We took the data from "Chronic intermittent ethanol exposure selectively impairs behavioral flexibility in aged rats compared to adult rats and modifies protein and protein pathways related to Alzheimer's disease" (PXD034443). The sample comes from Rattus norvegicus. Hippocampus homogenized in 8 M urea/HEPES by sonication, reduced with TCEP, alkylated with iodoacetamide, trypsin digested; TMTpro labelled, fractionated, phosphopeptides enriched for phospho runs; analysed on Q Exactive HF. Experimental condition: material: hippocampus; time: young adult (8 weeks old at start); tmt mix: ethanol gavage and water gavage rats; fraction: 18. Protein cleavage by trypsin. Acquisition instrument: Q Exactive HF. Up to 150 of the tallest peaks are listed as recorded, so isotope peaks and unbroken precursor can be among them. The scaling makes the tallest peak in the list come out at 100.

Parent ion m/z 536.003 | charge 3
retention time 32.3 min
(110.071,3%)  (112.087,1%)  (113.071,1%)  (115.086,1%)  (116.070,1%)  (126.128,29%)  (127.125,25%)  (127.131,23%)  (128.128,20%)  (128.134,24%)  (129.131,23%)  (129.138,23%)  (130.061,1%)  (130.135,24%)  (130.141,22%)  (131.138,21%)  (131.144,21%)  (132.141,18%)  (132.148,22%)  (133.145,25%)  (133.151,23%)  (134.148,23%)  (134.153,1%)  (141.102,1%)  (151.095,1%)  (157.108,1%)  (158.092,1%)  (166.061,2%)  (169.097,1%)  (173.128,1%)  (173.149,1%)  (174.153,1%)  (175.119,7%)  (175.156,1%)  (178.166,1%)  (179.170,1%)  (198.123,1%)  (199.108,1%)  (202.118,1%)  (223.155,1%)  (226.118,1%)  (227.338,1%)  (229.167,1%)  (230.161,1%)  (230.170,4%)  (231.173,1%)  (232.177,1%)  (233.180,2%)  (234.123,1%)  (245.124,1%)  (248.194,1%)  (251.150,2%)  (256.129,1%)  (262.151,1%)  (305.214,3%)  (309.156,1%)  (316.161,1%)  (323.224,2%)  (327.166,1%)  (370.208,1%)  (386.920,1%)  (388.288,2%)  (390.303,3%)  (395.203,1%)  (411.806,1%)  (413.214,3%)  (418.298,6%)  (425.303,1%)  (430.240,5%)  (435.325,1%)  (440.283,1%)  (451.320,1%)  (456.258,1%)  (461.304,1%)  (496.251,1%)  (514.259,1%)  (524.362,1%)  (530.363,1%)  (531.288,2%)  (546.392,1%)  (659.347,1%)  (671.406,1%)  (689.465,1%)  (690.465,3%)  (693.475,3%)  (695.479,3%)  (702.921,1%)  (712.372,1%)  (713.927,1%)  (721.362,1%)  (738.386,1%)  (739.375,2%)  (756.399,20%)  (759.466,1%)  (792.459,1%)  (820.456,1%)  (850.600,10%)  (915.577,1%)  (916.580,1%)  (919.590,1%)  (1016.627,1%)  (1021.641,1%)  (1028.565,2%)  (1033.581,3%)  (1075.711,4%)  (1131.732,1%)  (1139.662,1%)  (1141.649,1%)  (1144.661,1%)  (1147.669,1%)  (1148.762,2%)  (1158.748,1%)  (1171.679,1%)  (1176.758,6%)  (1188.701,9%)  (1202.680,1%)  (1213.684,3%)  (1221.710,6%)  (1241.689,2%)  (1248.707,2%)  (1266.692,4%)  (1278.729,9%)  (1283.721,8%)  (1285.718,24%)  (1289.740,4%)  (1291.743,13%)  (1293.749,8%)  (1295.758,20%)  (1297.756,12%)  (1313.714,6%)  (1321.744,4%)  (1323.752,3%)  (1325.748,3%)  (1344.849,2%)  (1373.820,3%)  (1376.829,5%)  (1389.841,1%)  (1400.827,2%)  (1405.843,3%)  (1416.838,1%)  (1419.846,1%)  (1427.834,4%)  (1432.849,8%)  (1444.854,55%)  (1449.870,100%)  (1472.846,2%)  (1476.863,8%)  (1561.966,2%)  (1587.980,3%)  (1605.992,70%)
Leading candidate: (tmtpro)-IK(tmtpro)PQTPASR (confident, 99%)
PTMs: a TMTpro tag on the N-terminus and a TMTpro tag on K2
Formula: C59[13C]14H126N16[15N]4O19
Calculated mass: 1604.9859 Da
Bond coverage: 7 of 8
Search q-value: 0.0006
Precursor neutral mass: 1604.987 Da
Order taken from the database: P6-A7
Matched peaks: y1 (175.119); y2 (262.151); y4 (430.240); y5 (531.288); y6 (659.347); y7 (756.399); y8 (1188.701); b1 (418.298); b2 (850.600); b4 (1075.711); b5 (1176.758); b7 (1344.849); y1-H2O (157.108); y1-NH3 (158.092); y2-NH3 (245.124); y3-NH3 (316.161); y4-NH3 (413.214); y5-NH3 (514.259); y7-H2O (738.386); y7-NH3 (739.375); y8-NH3 (1171.679); b5-H2O (1158.748); a1 (390.303); a5 (1148.762); prec (1605.992); imm R-NH3 (112.087); tag ion (305.214); tag reporter (126.128); tag reporter (127.125); tag reporter (127.131); tag reporter (128.128); tag reporter (128.134); tag reporter (129.131); tag reporter (129.138); tag reporter (130.135); tag reporter (130.141); tag reporter (131.138); tag reporter (131.144); tag reporter (132.141); tag reporter (132.148); tag reporter (133.145); tag reporter (133.151); tag reporter (134.148); tag reporter (134.153)